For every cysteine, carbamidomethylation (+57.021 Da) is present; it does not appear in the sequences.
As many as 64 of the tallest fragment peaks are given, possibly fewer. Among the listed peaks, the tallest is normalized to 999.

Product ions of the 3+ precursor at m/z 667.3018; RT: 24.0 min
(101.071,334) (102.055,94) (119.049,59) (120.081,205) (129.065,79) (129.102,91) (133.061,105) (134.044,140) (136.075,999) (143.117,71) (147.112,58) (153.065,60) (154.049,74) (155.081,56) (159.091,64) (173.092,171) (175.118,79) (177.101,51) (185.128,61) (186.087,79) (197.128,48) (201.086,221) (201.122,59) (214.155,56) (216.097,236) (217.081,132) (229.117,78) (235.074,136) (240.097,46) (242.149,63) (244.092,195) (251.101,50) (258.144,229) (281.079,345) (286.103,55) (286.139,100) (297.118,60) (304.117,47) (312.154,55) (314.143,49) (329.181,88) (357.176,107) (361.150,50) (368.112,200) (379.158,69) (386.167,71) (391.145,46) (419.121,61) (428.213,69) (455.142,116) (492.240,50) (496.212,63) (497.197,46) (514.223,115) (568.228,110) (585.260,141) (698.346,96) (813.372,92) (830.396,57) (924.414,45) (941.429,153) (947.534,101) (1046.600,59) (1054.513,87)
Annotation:
101.07 → imm Q
102.06 → imm E
134.04 → y1+
136.08 → imm Y
173.09 → a2+
185.13 → internal AL
186.09 → internal GQ
201.09 → b2+
201.12 → internal LS
214.16 → internal QL-CO
216.10 → internal SQ
217.08 → y2-CH4SO+
229.12 → internal LD
235.07 → internal SM(+15.99)
240.10 → b3-H2O+
242.15 → internal QL
244.09 → internal DQ
251.10 → internal YS
281.08 → y2+
314.14 → internal GQQ
329.18 → internal SQL
357.18 → internal LDQ
361.15 → internal YSQ-H2O
368.11 → y3+
379.16 → internal YSQ
386.17 → b4+
391.15 → y4-CH4SO+
428.21 → internal QALD
455.14 → y4+
492.24 → internal QLYS
496.21 → b5-H2O+
497.20 → b5-NH3+
514.22 → b5+
568.23 → y5+
585.26 → b6+
698.35 → b7+
813.37 → b8+
941.43 → b9+
1054.51 → b10+
Assignment: AEGQQALDQLYSQLSSM(+15.99)D
Confidence: 99%
Other possibilities: none in contention
Mods: oxidation on M17
Elemental formula: C82H130N22O34S
Theoretical neutral mass: 1998.8841 Da
Measured neutral mass: 1998.884 Da
Peptide ends: one end was not made by the enzyme
Residues the ladder does not order: A1-E2, G3-Q4, Y11-Q13

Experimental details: Digestion protease: trypsin. The instrument in this experiment was Q Exactive HF; ions were fragmented by HCD.